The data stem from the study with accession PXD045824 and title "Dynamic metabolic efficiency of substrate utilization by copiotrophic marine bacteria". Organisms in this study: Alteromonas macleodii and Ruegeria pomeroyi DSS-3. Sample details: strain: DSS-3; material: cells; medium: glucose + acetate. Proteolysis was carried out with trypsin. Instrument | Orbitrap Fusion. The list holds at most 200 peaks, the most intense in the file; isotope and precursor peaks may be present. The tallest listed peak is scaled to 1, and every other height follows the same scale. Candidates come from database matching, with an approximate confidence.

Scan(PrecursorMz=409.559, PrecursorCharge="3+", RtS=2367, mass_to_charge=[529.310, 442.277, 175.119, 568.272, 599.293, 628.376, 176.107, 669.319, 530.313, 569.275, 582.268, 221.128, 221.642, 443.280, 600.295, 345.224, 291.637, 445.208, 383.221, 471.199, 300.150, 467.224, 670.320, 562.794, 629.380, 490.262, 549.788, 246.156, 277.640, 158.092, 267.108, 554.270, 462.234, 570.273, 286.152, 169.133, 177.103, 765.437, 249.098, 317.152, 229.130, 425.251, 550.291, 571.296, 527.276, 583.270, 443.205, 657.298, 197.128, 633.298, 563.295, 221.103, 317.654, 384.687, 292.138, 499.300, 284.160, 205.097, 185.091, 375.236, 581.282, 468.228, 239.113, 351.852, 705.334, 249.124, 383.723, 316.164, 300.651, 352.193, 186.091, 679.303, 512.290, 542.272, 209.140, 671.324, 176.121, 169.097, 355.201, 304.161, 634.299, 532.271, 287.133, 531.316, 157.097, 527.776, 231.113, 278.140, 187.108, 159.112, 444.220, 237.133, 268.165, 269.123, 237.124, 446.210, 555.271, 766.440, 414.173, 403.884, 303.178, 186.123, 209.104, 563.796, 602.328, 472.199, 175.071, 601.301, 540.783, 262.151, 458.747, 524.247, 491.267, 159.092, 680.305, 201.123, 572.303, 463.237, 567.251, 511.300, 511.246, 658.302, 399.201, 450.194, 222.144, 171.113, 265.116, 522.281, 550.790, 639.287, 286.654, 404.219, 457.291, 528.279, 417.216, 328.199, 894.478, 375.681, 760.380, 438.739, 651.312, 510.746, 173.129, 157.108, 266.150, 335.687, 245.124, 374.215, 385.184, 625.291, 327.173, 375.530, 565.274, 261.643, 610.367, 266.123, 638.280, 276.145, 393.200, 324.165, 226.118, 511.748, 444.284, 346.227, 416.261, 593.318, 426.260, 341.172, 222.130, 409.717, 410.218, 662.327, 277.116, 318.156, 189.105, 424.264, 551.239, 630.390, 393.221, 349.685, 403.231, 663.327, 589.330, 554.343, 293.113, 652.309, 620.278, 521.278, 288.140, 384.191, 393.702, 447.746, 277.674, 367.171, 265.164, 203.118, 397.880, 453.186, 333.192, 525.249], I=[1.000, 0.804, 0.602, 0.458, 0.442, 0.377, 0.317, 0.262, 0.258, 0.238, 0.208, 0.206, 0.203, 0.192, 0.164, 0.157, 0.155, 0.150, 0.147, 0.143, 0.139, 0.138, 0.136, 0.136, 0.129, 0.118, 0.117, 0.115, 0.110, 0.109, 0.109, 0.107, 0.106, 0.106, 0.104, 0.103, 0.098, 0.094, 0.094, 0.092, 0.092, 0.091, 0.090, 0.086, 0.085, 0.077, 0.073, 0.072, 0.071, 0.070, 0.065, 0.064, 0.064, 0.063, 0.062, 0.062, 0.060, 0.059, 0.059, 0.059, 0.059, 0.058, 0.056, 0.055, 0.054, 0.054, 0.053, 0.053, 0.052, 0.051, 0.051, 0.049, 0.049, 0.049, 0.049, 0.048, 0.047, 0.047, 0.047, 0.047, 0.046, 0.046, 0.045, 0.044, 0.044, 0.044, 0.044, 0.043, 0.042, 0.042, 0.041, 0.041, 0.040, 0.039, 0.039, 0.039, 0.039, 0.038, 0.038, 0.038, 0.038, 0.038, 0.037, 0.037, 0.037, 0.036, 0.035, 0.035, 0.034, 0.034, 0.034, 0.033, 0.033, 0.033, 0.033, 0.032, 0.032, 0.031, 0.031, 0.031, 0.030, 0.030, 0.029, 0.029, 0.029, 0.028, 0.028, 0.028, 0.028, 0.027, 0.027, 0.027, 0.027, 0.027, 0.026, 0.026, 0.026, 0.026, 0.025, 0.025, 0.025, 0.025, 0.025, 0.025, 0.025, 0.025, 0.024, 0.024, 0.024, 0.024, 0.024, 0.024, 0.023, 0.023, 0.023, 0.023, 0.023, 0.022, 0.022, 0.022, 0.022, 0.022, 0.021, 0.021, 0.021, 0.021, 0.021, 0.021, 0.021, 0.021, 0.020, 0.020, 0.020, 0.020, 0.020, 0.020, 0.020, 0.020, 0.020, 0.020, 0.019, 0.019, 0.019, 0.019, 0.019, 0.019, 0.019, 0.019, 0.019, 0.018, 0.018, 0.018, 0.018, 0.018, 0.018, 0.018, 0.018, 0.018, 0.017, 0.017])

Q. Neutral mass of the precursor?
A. (m/z − 1.00728) × 3 = 1225.655 Da.

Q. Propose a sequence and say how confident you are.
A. KGFEHVSPVAR (secure)

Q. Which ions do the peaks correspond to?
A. 529.310 -> y5; 442.277 -> y4; 175.119 -> y1; 599.293 -> b5; 628.376 -> y6; 530.313 -> y5 13C; 582.268 -> b5-NH3; 221.642 -> y4^2; 443.280 -> y4 13C; 600.295 -> b5 13C; 345.224 -> y3; 291.637 -> b5-NH3^2; 445.208 -> b4-NH3; 383.221 -> y7^2; 471.199 -> int GFEH; 300.150 -> b5^2; 629.380 -> y6 13C; 549.788 -> y10^2; 246.156 -> y2; 158.092 -> y1-NH3; 267.108 -> int EH; 462.234 -> b4; 169.133 -> int PV-CO; 177.103 -> int GF-CO; 765.437 -> y7; 249.098 -> int EH-H2O; 229.130 -> y2-NH3; 425.251 -> y4-NH3; 550.291 -> y10^2 13C; 571.296 -> a5; 583.270 -> b5-NH3 13C; 197.128 -> int PV; 384.687 -> b7-NH3^2; 292.138 -> b5-NH3^2 13C; 284.160 -> int VSP; 205.097 -> int GF; 185.091 -> int SP; 581.282 -> b5-H2O; 239.113 -> int EH-CO; 249.124 -> int FE-CO; 383.723 -> y7^2 13C; 316.164 -> b3-NH3; 300.651 -> b5^2 13C; 209.140 -> int HV-CO; 176.121 -> y1 13C; 169.097 -> b2-NH3; 531.316 -> y5 13C2; 157.097 -> int SP-CO; 187.108 -> int VS; 159.112 -> int VS-CO; 444.220 -> b4-H2O; 237.133 -> int HV; 268.165 -> int PVA; 446.210 -> b4-NH3 13C; 766.440 -> y7 13C; 403.884 -> prec-NH3^3; 186.123 -> b2; 472.199 -> int GFEH 13C; 601.301 -> b5 13C2; 540.783 -> y10-H2O^2; 572.303 -> a5 13C; 463.237 -> b4 13C; 511.300 -> y5-H2O; 222.144 -> y4^2 13C; 171.113 -> int VA; 550.790 -> y10^2 13C2; 404.219 -> prec-NH3^3 13C; 328.199 -> y3-NH3; 894.478 -> y8; 438.739 -> y8-H2O^2; 157.108 -> y1-H2O; 266.150 -> int VSP-H2O; 374.215 -> y7-H2O^2; 610.367 -> y6-H2O; 393.200 -> b7^2; 324.165 -> int HVS; 444.284 -> y4 13C2; 346.227 -> y3 13C; 341.172 -> b6-NH3^2; 277.116 -> int FE; 424.264 -> y4-H2O; 349.685 -> b6^2; 521.278 -> y9^2; 384.191 -> b7-H2O^2; 393.702 -> b7^2 13C; 447.746 -> y8^2; 333.192 -> b3
Likely co-fragmented peptide: AGHTEAAVDISR (3+), giving 262.151 -> y2; 266.123 -> b3; 367.171 -> b4; 375.236 -> y3; 490.262 -> y4; 567.251 -> b6; 589.330 -> y5